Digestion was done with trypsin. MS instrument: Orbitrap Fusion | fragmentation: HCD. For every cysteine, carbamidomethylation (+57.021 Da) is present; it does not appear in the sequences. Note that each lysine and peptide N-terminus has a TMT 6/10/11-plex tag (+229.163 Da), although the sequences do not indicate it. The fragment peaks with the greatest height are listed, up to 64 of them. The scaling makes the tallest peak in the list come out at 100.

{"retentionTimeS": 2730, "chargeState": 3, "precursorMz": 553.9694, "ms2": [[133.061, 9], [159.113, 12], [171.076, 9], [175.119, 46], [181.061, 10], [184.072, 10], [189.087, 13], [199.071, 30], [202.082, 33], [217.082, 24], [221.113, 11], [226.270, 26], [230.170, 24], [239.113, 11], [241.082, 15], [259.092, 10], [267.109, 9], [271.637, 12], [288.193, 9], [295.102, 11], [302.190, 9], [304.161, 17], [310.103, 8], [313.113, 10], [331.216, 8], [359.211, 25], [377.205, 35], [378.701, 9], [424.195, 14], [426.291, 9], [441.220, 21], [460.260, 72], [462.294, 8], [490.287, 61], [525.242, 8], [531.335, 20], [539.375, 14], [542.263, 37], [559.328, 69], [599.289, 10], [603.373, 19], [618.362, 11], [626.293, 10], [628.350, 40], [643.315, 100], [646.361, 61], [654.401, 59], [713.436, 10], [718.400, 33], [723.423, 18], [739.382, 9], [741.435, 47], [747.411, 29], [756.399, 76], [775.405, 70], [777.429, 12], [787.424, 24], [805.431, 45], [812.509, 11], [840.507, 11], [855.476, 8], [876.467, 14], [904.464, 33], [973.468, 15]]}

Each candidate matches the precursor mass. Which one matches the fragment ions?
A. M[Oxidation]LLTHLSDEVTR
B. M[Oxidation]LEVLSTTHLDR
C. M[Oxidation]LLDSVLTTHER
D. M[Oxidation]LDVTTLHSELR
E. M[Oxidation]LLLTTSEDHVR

The answer is C.

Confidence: 0.99
Peak identities:
175.119  y1+
221.113  y3++
230.170  cleaved tag
271.637  y4++
304.161  y2+
377.205  b1+
378.701  y6++
424.195  y3-NH3+
426.291  b2-CH4SO+
441.220  y3+
462.294  a2+
490.287  b2+
525.242  y4-NH3+
539.375  b3-CH4SO+
542.263  y4+
603.373  b3+
626.293  y5-NH3+
643.315  y5+
654.401  b4-CH4SO+
718.400  b4+
741.435  b5-CH4SO+
756.399  y6+
787.424  b5-H2O+
805.431  b5+
840.507  b6-CH4SO+